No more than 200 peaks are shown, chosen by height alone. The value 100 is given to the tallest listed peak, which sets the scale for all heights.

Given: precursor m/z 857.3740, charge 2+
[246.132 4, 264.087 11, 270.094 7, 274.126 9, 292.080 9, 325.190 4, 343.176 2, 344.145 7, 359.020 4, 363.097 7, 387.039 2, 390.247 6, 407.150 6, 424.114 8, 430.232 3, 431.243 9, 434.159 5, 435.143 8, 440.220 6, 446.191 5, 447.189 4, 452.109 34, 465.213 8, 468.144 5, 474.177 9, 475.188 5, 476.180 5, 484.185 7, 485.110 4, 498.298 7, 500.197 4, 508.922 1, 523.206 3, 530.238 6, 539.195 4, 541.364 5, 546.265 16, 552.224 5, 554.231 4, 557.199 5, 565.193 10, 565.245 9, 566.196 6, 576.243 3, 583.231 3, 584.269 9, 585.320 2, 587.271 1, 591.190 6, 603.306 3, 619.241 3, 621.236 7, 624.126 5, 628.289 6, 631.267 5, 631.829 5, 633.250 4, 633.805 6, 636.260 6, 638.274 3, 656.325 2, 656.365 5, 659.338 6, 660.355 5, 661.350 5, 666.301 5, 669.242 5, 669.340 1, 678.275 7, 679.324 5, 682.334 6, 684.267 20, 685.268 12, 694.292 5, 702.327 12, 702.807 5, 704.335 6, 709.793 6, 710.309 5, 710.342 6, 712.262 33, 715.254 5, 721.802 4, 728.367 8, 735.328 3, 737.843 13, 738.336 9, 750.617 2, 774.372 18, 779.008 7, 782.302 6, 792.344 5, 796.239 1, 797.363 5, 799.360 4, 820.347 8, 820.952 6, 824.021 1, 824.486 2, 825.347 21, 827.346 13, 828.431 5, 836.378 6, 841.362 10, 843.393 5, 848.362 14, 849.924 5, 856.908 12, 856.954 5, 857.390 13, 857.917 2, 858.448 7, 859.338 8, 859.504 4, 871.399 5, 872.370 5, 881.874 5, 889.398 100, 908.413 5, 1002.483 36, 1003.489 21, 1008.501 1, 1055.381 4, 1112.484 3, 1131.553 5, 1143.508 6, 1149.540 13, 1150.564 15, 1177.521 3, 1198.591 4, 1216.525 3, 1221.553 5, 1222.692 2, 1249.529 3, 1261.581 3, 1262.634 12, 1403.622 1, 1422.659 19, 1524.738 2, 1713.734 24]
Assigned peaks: 889.40 [y(9)], 1002.48 [y(10)], 452.11 [b(3)], 712.26 [b(5)], 1713.73 [p], 1003.49 [y(10) isotope], 825.35 [b(6)], 684.27 [a(5)], 1422.66 [y(13)], 774.37 [y(8)], 546.27 [y(6)], 848.36 [p-H2O++], 1149.54 [y(11)], 685.27 [a(5) isotope], 1262.63 [y(12)], 264.09 [a(2)], 565.19 [b(4)], 292.08 [b(2)], 431.24 [y(5)], 424.11 [a(3)], 344.15 [int IN[Deamidated]D], 566.20 [b(4) isotope], 659.34 [y(7)], 631.83 [y(12)++], 871.40 [y(9)-H2O], 872.37 [y(9)-NH3], 1131.55 [y(11)-H2O], 1055.38 [b(8)], 343.18 [y(4)-NH3]
Candidate: MC[Carbamidomethyl]C[Carbamidomethyl]LFIN[Deamidated]DLDAGAGR
Chance of being right: 0.99
Other candidates: none
Modified residues: carbamidomethylation on C2, carbamidomethylation on C3 and deamidation on N7 | Formula: C70H112N20O24S3 | Theoretical neutral mass: 1712.7320 Da | Precursor error: +0.8 ppm | Intensity explained: 45% | Backbone bonds with an ion: 9 of 14 | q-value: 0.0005 | Measured neutral mass: 1712.733 Da | Stretches of unproven order: M1-C2, A11-R15

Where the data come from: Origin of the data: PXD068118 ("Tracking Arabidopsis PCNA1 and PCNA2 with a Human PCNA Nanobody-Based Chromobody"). The sample is from Arabidopsis thaliana. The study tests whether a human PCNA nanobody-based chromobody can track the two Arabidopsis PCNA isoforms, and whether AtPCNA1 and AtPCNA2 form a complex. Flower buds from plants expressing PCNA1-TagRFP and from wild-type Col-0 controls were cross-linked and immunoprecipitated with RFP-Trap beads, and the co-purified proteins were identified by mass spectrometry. Conditions of this sample: material: flower buds; genotype: pPCNA1-PCNA1-TagRFP expressing; treatment: pull-down with RFP-Trap; extract: formaldehyde cross-linked RFP-Trap immunoprecipitate. Peptides were produced with trypsin as the protease. The spectra were recorded on timsTOF Pro 2.